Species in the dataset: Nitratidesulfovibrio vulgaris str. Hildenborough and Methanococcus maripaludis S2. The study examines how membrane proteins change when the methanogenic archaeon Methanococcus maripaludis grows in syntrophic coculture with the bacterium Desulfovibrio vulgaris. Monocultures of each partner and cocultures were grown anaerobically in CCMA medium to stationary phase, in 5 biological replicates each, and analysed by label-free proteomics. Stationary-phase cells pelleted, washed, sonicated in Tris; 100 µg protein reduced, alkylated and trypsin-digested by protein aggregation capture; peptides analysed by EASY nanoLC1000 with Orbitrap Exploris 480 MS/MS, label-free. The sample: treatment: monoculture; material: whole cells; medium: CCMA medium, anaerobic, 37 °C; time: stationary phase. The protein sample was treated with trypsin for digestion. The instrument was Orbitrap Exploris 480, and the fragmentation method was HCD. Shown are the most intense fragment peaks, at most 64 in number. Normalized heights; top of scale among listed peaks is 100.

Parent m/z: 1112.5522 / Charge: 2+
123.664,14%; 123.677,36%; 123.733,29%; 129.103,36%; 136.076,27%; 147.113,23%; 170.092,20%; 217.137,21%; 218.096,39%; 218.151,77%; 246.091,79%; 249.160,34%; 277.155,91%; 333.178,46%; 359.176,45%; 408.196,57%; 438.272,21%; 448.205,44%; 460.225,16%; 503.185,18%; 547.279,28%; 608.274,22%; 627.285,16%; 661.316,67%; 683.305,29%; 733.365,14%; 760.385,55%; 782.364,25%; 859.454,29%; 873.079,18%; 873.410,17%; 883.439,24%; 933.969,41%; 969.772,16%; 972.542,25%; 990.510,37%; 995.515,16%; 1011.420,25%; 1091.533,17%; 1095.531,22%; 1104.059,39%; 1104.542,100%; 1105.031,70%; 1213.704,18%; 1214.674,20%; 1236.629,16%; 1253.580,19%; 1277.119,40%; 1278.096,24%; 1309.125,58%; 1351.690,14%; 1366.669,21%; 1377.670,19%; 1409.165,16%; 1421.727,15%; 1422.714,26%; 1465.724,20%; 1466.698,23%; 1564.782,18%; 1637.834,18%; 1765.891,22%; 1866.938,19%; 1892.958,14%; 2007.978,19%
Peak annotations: [(147.113, "y1"), (218.151, "y2"), (333.178, "y3"), (448.205, "y4"), (547.279, "y5"), (661.316, "y6"), (760.385, "y7"), (859.454, "y8"), (972.542, "y9"), (1421.727, "y14"), (246.091, "b2"), (359.176, "b3"), (460.225, "b4"), (1011.420, "b10"), (129.103, "y1-18"), (218.096, "a2")]
Candidate: NMITGASQADAAVLVVNVDDAK + a sodium ion in place of a proton (+21.982 Da) (site open)
Estimated confidence: probable, 90%
Runners-up: none found
Source protein: Elongation factor 1-alpha (tuf, Q6LXI1)
Residues: 101-122
Protein's organism: Methanococcus maripaludis
Measured neutral mass: 2223.090 Da